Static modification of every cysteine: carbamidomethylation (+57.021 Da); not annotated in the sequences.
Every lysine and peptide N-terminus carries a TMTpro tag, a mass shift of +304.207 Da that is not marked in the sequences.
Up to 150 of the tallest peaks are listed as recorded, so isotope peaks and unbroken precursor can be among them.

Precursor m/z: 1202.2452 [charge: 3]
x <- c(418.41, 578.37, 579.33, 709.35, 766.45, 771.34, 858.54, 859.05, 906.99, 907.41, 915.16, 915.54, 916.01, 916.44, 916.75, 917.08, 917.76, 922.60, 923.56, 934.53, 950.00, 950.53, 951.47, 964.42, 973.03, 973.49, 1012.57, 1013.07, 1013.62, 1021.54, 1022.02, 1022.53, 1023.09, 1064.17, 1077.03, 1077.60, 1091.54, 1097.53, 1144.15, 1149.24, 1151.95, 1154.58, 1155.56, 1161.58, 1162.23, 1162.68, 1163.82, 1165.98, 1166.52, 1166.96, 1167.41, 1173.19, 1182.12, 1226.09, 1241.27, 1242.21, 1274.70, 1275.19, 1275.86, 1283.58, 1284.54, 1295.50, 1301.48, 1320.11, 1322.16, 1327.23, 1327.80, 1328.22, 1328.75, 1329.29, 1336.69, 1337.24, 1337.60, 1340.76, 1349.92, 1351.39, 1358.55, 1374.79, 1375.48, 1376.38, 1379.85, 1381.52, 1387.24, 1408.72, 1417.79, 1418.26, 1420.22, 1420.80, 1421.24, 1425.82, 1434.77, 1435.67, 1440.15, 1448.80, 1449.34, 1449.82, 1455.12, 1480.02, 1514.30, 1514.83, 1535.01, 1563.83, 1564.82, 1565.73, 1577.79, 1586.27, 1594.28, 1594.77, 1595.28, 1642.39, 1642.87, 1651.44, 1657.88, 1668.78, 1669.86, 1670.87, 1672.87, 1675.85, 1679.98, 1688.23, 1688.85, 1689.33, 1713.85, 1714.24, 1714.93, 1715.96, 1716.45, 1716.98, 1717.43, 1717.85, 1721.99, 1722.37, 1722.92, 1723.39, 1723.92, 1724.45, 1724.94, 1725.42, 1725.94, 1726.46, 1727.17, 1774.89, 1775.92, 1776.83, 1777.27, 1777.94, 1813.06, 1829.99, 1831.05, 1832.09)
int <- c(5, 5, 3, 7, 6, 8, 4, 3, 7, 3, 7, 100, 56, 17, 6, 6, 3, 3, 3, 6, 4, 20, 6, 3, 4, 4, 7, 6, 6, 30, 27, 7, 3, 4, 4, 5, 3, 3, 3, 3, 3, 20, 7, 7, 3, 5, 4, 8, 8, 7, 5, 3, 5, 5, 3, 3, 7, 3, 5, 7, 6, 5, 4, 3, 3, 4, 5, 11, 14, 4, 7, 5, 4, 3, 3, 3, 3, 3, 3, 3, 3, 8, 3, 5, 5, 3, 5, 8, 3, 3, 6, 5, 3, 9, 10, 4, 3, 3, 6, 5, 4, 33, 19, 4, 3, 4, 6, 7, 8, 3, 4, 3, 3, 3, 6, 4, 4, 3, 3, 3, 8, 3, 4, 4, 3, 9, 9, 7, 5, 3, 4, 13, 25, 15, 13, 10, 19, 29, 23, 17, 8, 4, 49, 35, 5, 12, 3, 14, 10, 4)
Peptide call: LCMGPSPNLCEPN[Deamidated]NKEGYYGYTGAFR
Match confidence: probable
Alternatives: LCMGPSPNLCEPNN[Deamidated]KEGYYGYTGAFR, outside chance
PTMs: deamidation on N13; Chemical formula: C146[13C]14H240N36[15N]4O48S3; Error: +1.5 ppm; Explained intensity: 39%; Backbone bonds with an ion: 16 of 25; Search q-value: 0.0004; Observed mass: 3603.714 Da; Order not shown by the fragments: P5-S6, P7-L9, G20-R26
Fragment assignments (top candidate): 771.34 -> y_7; 934.53 -> y_8; 1097.53 -> y_9; 1154.58 -> y_10; 1283.58 -> y_11; 1715.96 -> y_12; 1829.99 -> y_13; 915.54 -> y_13^2+; 973.03 -> y_14^2+; 1021.54 -> y_15^2+; 1165.98 -> y_17^2+; 1328.22 -> y_20^2+; 1420.22 -> y_22^2+; 1448.80 -> y_23^2+; 1514.30 -> y_24^2+; 1594.28 -> y_25^2+; 418.41 -> b_1; 578.37 -> b_2; 709.35 -> b_3; 766.45 -> b_4; 950.53 -> b_6; 1274.70 -> b_9; 1434.77 -> b_10; 1563.83 -> b_11; 1775.92 -> b_13; 951.47 -> b_6 isotope; 1155.56 -> y_10 isotope; 1284.54 -> y_11 isotope; 1435.67 -> b_10 isotope; 1564.82 -> b_11 isotope; 1776.83 -> b_13 isotope; 1831.05 -> y_13 isotope

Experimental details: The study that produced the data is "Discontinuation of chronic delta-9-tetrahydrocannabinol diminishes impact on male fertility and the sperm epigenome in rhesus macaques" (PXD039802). Derived from Macaca mulatta. Recorded for this sample: run type: fraction series; material: seminal fluid; mixed conditions: pre-THC, moderate THC, heavy THC and post-discontinuation samples plus pooled reference. Proteolysis was carried out with trypsin. Acquired on Orbitrap Fusion. Expect fragment mass errors of up to 0.5 m/z.